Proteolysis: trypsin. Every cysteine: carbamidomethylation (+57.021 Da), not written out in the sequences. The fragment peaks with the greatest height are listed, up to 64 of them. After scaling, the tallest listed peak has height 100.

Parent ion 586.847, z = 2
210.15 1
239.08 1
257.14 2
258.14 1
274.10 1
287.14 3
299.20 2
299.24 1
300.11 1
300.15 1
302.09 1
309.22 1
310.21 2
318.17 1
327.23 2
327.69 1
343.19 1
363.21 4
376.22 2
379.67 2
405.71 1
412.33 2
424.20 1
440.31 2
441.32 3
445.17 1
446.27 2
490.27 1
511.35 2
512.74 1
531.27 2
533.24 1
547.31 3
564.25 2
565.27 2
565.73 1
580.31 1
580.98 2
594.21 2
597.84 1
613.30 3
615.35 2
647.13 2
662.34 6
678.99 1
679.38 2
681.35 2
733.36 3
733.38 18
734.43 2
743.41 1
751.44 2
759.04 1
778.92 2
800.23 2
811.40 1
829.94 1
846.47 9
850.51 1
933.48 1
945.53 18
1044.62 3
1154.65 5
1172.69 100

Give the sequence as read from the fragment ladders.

The precursor at m/z 586.847, charge 2+, has a neutral mass of 1171.679 Da.

y-ion series, C-terminus onward, starting at 19.018 (water plus a proton):
y? 446.27: +427.25 = a stretch that the mass alone does not identify
y? 547.31: +101.04 = T
y? 662.34: +115.03 = D
y? 733.38: +71.04 = A
y? 846.47: +113.09 = L/I
y? 945.53: +99.06 = V
y? 1044.62: +99.09 = V
MH+ minus the last y ion: 128.07 = K

The b ladder begins at 1.007 (a proton) and is read from the N-terminus:
b? 440.31: +439.30 = a stretch that the mass alone does not identify
b? 511.35: +71.04 = A

The steps fix KVVLADT(427.25 Da), where a mass stands for residues that they leave open. Mass does not tell L from I, so L stands for either.

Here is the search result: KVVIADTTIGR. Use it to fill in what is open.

- TIGR: calculated 427.254, observed 427.25
Total: 1171.692 Da calculated, 1171.679 Da from the precursor.

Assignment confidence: 0.99
Annotation: 1172.69 is p; 733.38 is y7; 945.53 is y9; 846.47 is y8; 662.34 is y6; 1044.62 is y10; 547.31 is y5; 310.21 is b3-17; 440.31 is b4; 511.35 is b5; 446.27 is y4; 299.24 is a3; 309.22 is b3-18